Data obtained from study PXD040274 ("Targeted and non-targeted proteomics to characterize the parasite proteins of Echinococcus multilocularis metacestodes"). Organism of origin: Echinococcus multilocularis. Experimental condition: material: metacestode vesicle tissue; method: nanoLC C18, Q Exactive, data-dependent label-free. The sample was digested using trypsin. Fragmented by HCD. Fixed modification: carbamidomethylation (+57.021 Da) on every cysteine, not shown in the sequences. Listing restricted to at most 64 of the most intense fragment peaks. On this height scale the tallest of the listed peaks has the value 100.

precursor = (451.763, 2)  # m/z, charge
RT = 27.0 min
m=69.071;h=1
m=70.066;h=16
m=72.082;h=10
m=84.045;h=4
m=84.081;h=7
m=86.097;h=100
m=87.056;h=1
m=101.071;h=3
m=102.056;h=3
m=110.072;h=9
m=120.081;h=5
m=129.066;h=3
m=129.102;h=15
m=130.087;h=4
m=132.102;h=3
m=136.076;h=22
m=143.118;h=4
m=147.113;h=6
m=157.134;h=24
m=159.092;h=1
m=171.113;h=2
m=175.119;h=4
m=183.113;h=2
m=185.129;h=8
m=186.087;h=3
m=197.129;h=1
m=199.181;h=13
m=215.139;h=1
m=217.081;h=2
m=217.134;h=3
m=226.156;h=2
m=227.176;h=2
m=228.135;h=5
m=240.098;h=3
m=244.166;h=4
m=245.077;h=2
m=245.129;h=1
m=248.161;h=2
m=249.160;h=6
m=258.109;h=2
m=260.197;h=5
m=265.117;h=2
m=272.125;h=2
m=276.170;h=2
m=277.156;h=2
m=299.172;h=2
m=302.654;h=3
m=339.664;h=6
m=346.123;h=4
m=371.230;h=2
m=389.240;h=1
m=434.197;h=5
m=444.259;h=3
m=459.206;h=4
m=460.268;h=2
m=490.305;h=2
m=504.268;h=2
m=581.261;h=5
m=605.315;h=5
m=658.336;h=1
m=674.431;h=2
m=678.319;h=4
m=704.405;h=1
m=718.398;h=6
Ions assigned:
  84.045 E-H2O immonium
  84.081 K-NH3 immonium
  86.097 L/I immonium
  102.056 E immonium
  129.102 y1-H2O
  130.087 y1-NH3
  147.113 y1
  157.134 a2
  185.129 b2
  197.129 internal-LT-H2O
  199.181 internal-LL-CO
  215.139 internal-LT
  217.081 internal-TD
  227.176 internal-LL
  245.077 internal-DE
  260.197 y2
  346.123 internal-TDE
  371.230 y3-H2O
  389.240 y3
  459.206 internal-LTDE
  504.268 y4
  605.315 y5
  718.398 y6
First choice: ALLTDELK
Confidence: 99%
Other possibilities: -
Formula: C40H71N9O14
Intensity explained: 58%
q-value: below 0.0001
Species: Echinococcus multilocularis
Observed mass: 901.511 Da